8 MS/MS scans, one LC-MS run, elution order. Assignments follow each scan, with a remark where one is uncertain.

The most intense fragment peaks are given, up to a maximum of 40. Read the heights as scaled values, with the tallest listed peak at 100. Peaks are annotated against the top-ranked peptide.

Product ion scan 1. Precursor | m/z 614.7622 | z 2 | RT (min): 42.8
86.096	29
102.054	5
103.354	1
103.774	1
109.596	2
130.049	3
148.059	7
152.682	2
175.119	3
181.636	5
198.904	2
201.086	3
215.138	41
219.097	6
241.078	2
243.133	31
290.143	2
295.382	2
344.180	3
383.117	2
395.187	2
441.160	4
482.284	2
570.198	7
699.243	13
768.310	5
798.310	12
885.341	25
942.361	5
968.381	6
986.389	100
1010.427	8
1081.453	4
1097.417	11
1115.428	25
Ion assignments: 148.059: y1 +E | 219.097: y2 +A | 441.160: y4 +AE(+21.98) | 570.198: y5 +E | 699.243: y6 +E | 798.310: y7 +V | 885.341: y8 +S | 986.389: y9 +T | 1115.428: y10 +E | 243.133: b2 +IE | 344.180: b3 +T | 1010.427: b9 | 1081.453: b10 +A | 130.049: y1-H2O | 201.086: y2-H2O | 968.381: y9-H2O | 1097.417: y10-H2O | 215.138: a2 | 86.096: immonium L/I | 102.054: immonium E
Call: IETSVEEAEAE + a sodium ion in place of a proton (+21.982 Da) (site open) (very likely)

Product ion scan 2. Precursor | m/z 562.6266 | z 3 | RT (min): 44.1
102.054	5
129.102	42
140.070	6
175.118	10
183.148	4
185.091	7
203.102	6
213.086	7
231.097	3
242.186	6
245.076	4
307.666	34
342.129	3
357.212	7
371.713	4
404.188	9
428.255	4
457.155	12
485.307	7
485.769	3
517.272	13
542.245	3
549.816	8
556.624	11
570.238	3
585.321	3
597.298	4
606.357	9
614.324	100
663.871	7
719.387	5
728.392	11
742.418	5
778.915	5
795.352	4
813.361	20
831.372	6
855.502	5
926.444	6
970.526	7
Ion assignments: 175.118: y1 +R | 404.188: y3 +ND | 517.272: y4 +L | 614.324: y5 +P | 307.666: y5++ | 742.418: y6 +K | 371.713: y6++ | 855.502: y7 +L | 428.255: y7++ | 970.526: y8 +D | 485.769: y8++ | 549.816: y9++ +K | 606.357: y10++ +I | 663.871: y11++ +D | 728.392: y12++ +E | 778.915: y13++ +T | 231.097: b2 +ET | 831.372: b7 | 597.298: y5-NH3 | 719.387: y12-H2O++ | 213.086: b2-H2O | 342.129: b3-H2O | 457.155: b4-H2O | 570.238: b5-H2O | 813.361: b7-H2O | 926.444: b8-H2O | 102.054: a1 | 203.102: a2 | 556.624: precursor-H2O+++ | 242.186: int IK | 245.076: int ED | 357.212: int DIK | 485.307: int KDLK
Call: ETEDIKDLKPLNDR (near certain)
Formula: C71H120N20O27
Explained intensity: 83%
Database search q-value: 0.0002
Cleavage: one end was not made by the enzyme

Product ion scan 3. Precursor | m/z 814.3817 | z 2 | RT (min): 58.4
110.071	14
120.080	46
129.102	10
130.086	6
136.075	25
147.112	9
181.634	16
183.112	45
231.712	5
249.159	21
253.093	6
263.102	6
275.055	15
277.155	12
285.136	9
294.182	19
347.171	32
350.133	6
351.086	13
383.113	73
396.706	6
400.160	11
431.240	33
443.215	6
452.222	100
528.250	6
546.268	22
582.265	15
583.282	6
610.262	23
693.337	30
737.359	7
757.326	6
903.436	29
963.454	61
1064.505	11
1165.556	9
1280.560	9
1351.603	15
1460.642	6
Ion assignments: 737.359: y6 | 963.454: y8 +PE | 1064.505: y9 +T | 1165.556: y10 +T | 583.282: y10++ | 1280.560: y11 +D | 1351.603: y12 +A | 277.155: b2 +LY | 249.159: a2 | 350.133: int YAD | 120.080: immonium F | 136.075: immonium Y
Call: LYADTTPETAENFR (very likely)
Formula: C71H106N18O26
Explained intensity: 28%
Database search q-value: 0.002
Cleavage: one end was not made by the enzyme

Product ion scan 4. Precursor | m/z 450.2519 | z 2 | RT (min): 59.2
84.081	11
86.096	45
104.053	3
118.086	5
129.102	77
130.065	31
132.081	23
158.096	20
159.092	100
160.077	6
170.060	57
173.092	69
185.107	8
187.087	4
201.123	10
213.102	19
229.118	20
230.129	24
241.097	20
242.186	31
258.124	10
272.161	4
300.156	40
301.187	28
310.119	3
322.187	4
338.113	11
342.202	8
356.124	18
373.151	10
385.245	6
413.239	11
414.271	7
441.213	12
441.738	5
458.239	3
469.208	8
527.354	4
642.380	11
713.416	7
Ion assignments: 173.092: y2 +PG | 301.187: y3 +K | 414.271: y4 +I | 527.354: y5 +I | 642.380: y6 +D | 713.416: y7 +A | 258.124: b2 +WA | 373.151: b3 +D | 230.129: a2 | 441.738: precursor-NH3++ | 201.123: int DI-CO | 229.118: int DI | 242.186: int IK | 300.156: int ADI | 342.202: int DII | 413.239: int ADII | 84.081: immonium K-NH3 | 86.096: immonium L/I | 159.092: immonium W
Call: WADIIKPG (very likely) or WADLIKPG (long shot)
The sequence fits with Ile and with Leu.
Formula: C43H66N10O11
Explained intensity: 57%

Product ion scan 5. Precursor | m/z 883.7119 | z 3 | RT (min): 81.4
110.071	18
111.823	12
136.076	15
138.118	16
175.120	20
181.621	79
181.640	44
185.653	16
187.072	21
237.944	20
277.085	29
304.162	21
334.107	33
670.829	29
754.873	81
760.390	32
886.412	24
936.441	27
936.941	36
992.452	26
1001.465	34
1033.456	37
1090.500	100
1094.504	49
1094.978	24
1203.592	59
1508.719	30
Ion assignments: 175.120: y1 +R | 304.162: y2 +E | 760.390: y6 | 1090.500: y10 | 1203.592: y11 +L | 670.829: y12++ +H | 1508.719: y14 +PA | 754.873: y14++ | 936.441: y17++ +TFD | 187.072: b2 +AD | 334.107: b3 +M(+15.99) | 992.452: y18-NH3++ | 277.085: int M(+15.99)E | 110.071: immonium H | 936.941: y17++ M+1
Call: ADM(+15.99)EGEETFDPAHLGSADEVVEER (very likely)
Formula: C109H165N29O46S
Explained intensity: 60%
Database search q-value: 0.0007
Cleavage: one end was not made by the enzyme

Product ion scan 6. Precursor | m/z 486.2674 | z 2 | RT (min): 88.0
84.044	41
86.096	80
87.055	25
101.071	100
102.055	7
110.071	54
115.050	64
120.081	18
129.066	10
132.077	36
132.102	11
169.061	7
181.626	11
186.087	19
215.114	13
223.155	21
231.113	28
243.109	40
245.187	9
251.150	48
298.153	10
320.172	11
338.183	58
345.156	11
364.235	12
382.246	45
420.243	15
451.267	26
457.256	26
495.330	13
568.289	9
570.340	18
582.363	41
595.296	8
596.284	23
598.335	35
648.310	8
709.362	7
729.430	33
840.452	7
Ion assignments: 132.102: y1 +L | 245.187: y2 +I | 382.246: y3 +H | 495.330: y4 +L | 582.363: y5 +S | 729.430: y6 +F | 115.050: b2 +GG | 243.109: b3 +Q | 364.235: y3-H2O | 420.243: y7-H2O++ | 87.055: a2 | 215.114: a3 | 186.087: int GQ | 223.155: int LH-CO | 251.150: int LH | 320.172: int SLH-H2O | 338.183: int SLH | 451.267: int SLHI | 84.044: immonium Q-NH3 | 86.096: immonium L/I | 101.071: immonium Q | 110.071: immonium H | 120.081: immonium F
Call: GGQFSLHIL (near certain)
Formula: C45H70N12O12
Explained intensity: 75%
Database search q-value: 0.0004
Cleavage: one end was not made by the enzyme

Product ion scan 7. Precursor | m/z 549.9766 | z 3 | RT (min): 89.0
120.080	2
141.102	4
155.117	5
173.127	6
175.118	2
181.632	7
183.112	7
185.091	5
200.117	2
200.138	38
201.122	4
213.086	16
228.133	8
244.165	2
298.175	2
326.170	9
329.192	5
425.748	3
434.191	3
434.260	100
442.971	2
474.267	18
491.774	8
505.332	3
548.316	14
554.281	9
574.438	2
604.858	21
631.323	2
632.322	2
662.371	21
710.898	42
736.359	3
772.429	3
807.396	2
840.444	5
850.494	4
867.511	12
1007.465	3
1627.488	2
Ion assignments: 175.118: y1 +R | 329.192: y3 +PG | 867.511: y8 | 434.260: y8++ | 491.774: y9++ +D | 548.316: y10++ +L | 604.858: y11++ +I | 662.371: y12++ +D | 710.898: y13++ +P | 474.267: y13+++ | 228.133: b2 +NL | 850.494: y8-NH3 | 425.748: y8-NH3++ | 200.138: a2 | 185.091: int PD-CO | 213.086: int PD | 326.170: int LPD | 554.281: int PDILD
Call: NLPDILDPALTRPGR (near certain)
Formula: C72H122N22O22
Explained intensity: 82%
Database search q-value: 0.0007
Cleavage: one end was not made by the enzyme

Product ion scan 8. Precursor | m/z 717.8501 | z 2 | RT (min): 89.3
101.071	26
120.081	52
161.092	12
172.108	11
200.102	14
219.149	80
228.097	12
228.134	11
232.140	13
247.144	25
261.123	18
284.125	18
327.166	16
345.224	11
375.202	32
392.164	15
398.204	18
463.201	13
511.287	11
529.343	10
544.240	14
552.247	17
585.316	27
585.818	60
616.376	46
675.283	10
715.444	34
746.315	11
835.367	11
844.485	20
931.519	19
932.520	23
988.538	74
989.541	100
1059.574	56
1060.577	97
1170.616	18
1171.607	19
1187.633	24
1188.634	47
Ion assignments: 161.092: y2 +AA | 552.247: y5 +PYM | 835.367: y8 +PDA | 228.097: b3-H2O | 327.166: b4-H2O | 398.204: b5-H2O | 511.287: b6-H2O
Call: SASVALAPDAPYMAA (toss-up)

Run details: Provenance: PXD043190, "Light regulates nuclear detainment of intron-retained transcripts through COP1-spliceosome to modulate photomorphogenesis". The material is from Arabidopsis thaliana. Sample conditions: genotype: DCS2 overexpression (YFP tag); treatment: immunoprecipitation bait DCS2 (YFP tag). The protein sample was treated with trypsin for digestion. Peptides were fragmented with HCD and the spectra were recorded on Orbitrap Fusion.